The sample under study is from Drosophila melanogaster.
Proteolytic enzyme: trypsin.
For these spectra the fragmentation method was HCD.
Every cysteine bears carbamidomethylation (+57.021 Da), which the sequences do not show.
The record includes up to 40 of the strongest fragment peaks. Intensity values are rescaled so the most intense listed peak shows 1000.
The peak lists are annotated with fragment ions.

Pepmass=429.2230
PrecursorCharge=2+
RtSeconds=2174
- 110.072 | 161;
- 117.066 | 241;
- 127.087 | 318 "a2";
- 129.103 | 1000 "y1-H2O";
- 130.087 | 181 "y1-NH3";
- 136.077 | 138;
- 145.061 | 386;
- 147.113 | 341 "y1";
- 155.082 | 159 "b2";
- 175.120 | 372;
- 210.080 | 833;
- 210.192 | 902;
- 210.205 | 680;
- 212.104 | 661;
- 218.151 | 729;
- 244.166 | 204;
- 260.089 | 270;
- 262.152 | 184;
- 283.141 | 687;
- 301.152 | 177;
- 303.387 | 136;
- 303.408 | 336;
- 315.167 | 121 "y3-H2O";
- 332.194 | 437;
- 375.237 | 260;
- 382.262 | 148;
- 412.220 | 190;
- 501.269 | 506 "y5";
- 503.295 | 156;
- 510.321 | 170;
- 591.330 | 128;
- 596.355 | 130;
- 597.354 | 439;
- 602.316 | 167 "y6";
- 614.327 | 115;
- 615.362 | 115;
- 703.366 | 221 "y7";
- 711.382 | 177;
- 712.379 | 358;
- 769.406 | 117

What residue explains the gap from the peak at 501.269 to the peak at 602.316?
The residue mass of threonine (T) is 101.048, which matches the gap of 101.047.

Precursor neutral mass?
Neutral mass = 2 × (m/z − 1.00728) = 856.431 Da.

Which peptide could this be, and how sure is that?
- GPTTPAADK (confidence 98%)